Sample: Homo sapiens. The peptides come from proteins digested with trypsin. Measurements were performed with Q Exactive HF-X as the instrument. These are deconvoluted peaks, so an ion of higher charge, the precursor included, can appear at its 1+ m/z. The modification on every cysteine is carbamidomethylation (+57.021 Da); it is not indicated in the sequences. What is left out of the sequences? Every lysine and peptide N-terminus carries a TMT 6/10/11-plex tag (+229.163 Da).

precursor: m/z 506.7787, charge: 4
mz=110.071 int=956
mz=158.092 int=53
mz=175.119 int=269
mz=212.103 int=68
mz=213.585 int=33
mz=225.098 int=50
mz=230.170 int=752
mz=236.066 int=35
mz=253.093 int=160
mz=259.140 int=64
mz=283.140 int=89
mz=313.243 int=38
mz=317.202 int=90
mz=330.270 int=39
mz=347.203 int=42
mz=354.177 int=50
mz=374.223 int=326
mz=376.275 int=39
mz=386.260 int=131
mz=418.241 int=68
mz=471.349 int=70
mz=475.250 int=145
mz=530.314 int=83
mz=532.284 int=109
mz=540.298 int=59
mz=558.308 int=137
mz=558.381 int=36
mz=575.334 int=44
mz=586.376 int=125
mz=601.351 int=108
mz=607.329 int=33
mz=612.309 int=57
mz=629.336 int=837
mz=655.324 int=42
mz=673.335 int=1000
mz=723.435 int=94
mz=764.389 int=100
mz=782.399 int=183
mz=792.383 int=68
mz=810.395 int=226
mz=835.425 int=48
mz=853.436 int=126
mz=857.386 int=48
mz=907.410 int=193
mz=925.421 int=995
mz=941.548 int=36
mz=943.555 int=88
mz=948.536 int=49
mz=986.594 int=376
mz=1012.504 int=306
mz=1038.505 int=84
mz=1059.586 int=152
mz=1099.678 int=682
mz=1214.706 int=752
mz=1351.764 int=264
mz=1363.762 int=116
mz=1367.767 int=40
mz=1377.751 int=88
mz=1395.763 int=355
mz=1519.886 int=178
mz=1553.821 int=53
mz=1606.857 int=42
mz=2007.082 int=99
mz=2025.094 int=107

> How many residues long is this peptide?
The peptide has 15 residues.

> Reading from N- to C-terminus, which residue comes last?
Arginine, written R.

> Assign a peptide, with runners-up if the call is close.
SGPSDHDLKPNAATR
Match confidence: secure, 99%

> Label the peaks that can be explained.
mz,ion
175.12,y1
347.20,y3
418.24,y4
532.28,y5
629.34,y6
986.59,y7
1099.68,y8
1214.71,y9
1351.76,y10
1553.82,y12
317.20,b1
374.22,b2
558.31,b4
673.34,b5
810.40,b6
925.42,b7
1038.51,b8
1395.76,b9
1606.86,b11
158.09,y1-NH3
259.14,y2-NH3
612.31,y6-NH3
540.30,b4-H2O
655.32,b5-H2O
792.38,b6-H2O
907.41,b7-H2O
1377.75,b9-H2O
530.31,a4
782.40,a6
1367.77,a9
212.10,internal-PN
225.10,internal-DH-CO
253.09,internal-DH
283.14,internal-PNA
354.18,internal-PNAA
471.35,internal-LK
586.38,internal-DLK
723.44,internal-HDLK
110.07,imm. H
230.17,tag ion

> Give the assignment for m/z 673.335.
m/z 673.335 is labelled b5, which refers to the first 5 residues (SGPSD), charge 1+.

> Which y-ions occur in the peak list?
y1, y3, y4, y5, y6, y7, y8, y9, y10 and y12.

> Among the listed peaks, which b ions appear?
b1, b2, b4, b5, b6, b7, b8, b9 and b11.

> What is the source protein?
Phosphatidylinositol 3-kinase catalytic subunit type 3 (PIK3C3, Q8NEB9), residues 279 to 293.